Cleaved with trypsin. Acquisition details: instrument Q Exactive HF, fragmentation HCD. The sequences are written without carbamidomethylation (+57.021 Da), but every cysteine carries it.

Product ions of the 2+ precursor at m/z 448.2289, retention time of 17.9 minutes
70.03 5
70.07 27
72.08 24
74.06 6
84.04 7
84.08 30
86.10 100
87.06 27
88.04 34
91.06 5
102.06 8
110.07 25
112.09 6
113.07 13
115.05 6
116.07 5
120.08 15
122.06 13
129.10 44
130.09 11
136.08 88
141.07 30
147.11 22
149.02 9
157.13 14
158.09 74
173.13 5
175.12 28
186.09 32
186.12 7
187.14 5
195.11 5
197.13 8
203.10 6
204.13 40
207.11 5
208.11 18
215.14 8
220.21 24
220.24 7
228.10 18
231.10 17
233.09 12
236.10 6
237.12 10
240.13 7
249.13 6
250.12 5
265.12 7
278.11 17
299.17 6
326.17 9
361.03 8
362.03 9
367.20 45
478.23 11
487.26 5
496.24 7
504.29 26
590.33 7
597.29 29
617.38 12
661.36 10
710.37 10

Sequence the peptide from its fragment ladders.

Precursor m/z 448.2289 at 2+ works out to 894.443 Da neutral mass.

y fragments, read from the C-terminus, starting with one water and one proton (19.018):
y1 147.11: +128.09 = K
y2 204.13: +57.02 = G
y3 367.20: +163.07 = Y
y4 496.24: +129.04 = E
y5 597.29: +101.05 = T
y6 710.37: +113.08 = L/I
From: last y ion; to: whole peptide (MH+); difference: 185.08 = a mass that would fit A + N, or G + Q

b ladder from the N-terminus, baseline proton = 1.007:
b2 186.09: +185.08 = a mass that would fit A + N, or G + Q
b3 299.17: +113.08 = L/I

Partial sequence: [185.08]LTEYGK. Leu and Ile weigh the same, so both are written L.

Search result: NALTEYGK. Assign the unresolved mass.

NA accounts for the 185.08 gap (calc. 185.080).
Calculated mass 894.445 Da; observed 894.443 Da.

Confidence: 99%
Interpreted peaks:
* 74.06 = immonium T
* 84.04 = immonium E-H2O
* 84.08 = immonium K-NH3
* 86.10 = immonium L/I
* 87.06 = a1
* 102.06 = immonium E
* 129.10 = y1-H2O
* 130.09 = y1-NH3
* 136.08 = immonium Y
* 147.11 = y1
* 158.09 = a2
* 186.09 = b2
* 186.12 = y2-H2O
* 187.14 = int. LT-CO
* 197.13 = int. LT-H2O
* 203.10 = int. TE-CO
* 204.13 = y2
* 215.14 = int. LT
* 231.10 = int. TE
* 299.17 = b3
* 367.20 = y3
* 478.23 = y4-H2O
* 496.24 = y4
* 597.29 = y5
* 710.37 = y6